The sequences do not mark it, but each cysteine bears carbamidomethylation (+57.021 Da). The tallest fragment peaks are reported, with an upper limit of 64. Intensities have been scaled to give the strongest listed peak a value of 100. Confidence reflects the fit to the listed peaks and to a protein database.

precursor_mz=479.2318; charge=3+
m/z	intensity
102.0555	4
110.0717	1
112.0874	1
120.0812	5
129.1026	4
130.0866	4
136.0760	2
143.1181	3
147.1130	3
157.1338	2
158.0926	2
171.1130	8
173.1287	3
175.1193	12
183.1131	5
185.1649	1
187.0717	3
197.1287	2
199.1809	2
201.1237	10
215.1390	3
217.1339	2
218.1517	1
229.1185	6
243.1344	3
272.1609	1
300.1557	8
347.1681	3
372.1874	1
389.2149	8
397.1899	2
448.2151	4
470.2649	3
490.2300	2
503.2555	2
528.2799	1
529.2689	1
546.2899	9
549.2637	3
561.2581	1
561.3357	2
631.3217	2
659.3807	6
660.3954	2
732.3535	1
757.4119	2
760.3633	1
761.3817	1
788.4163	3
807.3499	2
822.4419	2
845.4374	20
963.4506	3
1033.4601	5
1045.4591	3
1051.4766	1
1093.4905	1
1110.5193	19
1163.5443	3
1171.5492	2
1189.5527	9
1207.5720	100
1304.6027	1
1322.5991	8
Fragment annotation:
175.1193 y1+
347.1681 y3+
448.2151 y4+
549.2637 y5+
807.3499 y7+
963.4506 y8+
1110.5193 y9+
1207.5720 y10+
1322.5991 y11+
229.1185 b2+
158.0926 y1-NH3+
1093.4905 y9-NH3+
1189.5527 y10-H2O+
201.1237 a2+
760.3633 internal PFREET
102.0555 imm(E)
112.0874 imm(R-NH3)
120.0812 imm(F)
Peptide call: IDPFREETTGDR
Match probability: 99%
Bond coverage: 9 of 11 | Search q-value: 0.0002 | Protein: PIH1 N-terminal domain-containing protein (Tb10.389.0670, Q388W0) | Location: 127-138 | Measured neutral mass: 1434.674 Da

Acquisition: The sample analysed here came from Trypanosoma brucei. BioID streptavidin enrichment; short SDS-PAGE single band, reduction, alkylation, in-gel trypsin digest; nanoLC C18 108 min gradient on Q Exactive, positive mode, top-12 data-dependent HCD. The sample: material: cells; time: bloodstream form. The proteins underwent trypsin digestion. Which instrument? Q Exactive. Fragment m/z values are singly charged equivalents where a charge could be assigned, and as recorded otherwise.